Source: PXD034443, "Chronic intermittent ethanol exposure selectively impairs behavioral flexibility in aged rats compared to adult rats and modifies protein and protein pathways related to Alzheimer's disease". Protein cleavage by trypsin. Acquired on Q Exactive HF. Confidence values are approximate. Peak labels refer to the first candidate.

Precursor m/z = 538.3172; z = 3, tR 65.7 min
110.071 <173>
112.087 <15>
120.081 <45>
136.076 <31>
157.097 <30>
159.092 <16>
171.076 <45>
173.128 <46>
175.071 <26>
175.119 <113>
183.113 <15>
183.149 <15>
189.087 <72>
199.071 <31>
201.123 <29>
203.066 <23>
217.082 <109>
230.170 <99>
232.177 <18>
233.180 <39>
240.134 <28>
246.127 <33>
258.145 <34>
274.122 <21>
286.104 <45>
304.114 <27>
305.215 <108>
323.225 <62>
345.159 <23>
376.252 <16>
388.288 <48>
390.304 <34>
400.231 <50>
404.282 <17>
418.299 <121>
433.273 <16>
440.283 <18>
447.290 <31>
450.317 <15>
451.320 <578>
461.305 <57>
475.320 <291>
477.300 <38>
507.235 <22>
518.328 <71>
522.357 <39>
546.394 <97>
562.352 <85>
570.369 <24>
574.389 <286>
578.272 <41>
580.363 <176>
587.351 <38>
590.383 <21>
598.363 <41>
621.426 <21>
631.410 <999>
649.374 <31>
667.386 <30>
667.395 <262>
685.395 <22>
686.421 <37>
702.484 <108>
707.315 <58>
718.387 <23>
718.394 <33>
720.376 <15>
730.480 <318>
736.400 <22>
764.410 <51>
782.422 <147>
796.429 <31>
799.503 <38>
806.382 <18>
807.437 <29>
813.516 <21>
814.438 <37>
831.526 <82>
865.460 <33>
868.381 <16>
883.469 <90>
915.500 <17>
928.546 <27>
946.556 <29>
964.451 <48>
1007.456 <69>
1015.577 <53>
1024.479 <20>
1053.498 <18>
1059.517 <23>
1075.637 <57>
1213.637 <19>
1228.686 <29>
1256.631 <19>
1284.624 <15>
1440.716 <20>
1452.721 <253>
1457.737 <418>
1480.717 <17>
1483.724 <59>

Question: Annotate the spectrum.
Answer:
b4: 631.41
y1: 451.32
b5: 730.48
b2: 475.32
b3: 574.39
y3: 667.40
y2: 580.36
y4: 782.42
b1: 418.30
internal-TD: 217.08
cleaved tag: 305.22
a5: 702.48
a3: 546.39
y5: 883.47
y2-H2O: 562.35
b6: 831.53
internal-TD-CO: 189.09
b8-H2O: 1015.58
y4-H2O: 764.41
internal-VT-CO: 173.13
internal-TDS-H2O: 286.10
internal-GVT: 258.15
a1: 390.30
y5-H2O: 865.46
internal-TD-H2O: 199.07
internal-GV: 157.10
b7: 946.56
internal-VT: 201.12
internal-GVT-H2O: 240.13
internal-TDS: 304.11
b7-H2O: 928.55
internal-DS-CO: 175.07
internal-DS: 203.07
b6-H2O: 813.52
internal-VT-H2O: 183.11

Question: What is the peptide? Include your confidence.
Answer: [TMTpro]-LGVGVTDSEK[TMTpro]
Match probability: 0.99
Competing matches: none in contention

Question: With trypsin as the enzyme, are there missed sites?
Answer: None were missed.